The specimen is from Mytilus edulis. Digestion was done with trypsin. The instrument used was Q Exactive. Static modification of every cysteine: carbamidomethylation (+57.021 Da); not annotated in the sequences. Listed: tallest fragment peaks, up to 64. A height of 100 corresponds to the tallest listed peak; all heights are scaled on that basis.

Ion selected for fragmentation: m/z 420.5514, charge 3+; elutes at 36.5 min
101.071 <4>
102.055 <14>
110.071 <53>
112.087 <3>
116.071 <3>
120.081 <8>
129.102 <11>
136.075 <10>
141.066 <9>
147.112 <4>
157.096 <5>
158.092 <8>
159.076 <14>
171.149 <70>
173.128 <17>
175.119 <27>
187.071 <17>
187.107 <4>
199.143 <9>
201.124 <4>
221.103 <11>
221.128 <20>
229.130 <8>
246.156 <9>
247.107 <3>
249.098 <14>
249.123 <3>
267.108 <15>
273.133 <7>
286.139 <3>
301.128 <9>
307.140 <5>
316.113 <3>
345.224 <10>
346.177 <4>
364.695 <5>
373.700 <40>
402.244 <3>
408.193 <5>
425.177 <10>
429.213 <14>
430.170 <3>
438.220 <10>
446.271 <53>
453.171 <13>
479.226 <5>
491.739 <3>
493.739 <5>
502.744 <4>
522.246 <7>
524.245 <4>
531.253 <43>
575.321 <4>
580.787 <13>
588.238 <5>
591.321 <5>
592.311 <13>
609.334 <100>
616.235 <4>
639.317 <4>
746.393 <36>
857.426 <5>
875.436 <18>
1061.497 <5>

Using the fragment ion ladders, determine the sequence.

Charge 3+ and m/z 420.5514 put the neutral mass of the precursor at 1258.632 Da.

From a start of water plus a proton (19.018), the y ions read from the C-terminal end:
y1 175.119: +156.101 = R
y2 246.156: +71.037 = A
y3 345.224: +99.068 = V
y4 446.271: +101.047 = T
y5 609.334: +163.063 = Y
y6 746.393: +137.059 = H
y7 875.436: +129.043 = E
y(n) 1061.497: +186.061 = a gap, perhaps W, or A + D, or E + G
Step from the last y ion to MH+: 198.14 = a mass that would fit V + V

From these steps alone: (198.14 Da)(186.061 Da)EHYTVAR.

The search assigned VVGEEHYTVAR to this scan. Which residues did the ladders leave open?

The gap of 198.14 is VV, calculated 198.137.
The gap of 186.061 is GE, calculated 186.064.
Total: 1258.631 Da calculated, 1258.632 Da from the precursor.

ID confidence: 99%
Explained peaks: Imm-E (102.055); Imm-H (110.071); Imm-R-17 (112.087); internal VG-28 (129.102); Imm-Y (136.075); internal VG (157.096); y1-17 (158.092); internal GE-28 (159.076); a2 (171.149); internal TV-28 (173.128); y1 (175.119); internal GE (187.071); b2 (199.143); internal TV (201.124); y2-17 (229.130); y2 (246.156); internal EH-18 (249.098); internal EH (267.108); internal HY-28 (273.133); internal VGE (286.139); internal HY (301.128); internal GEE (316.113); y3 (345.224); y6-18^2+ (364.695); y6^2+ (373.700); y7-18^2+ (429.213); internal EHY (430.170); y7^2+ (438.220); y4 (446.271); internal GEEH (453.171); y8-18^2+ (493.739); y8^2+ (502.744); y9-18^2+ (522.246); y9^2+ (531.253); y10^2+ (580.787); y5-18 (591.321); y5-17 (592.311); y5 (609.334); y6 (746.393); y7-18 (857.426); y7 (875.436); y9 (1061.497)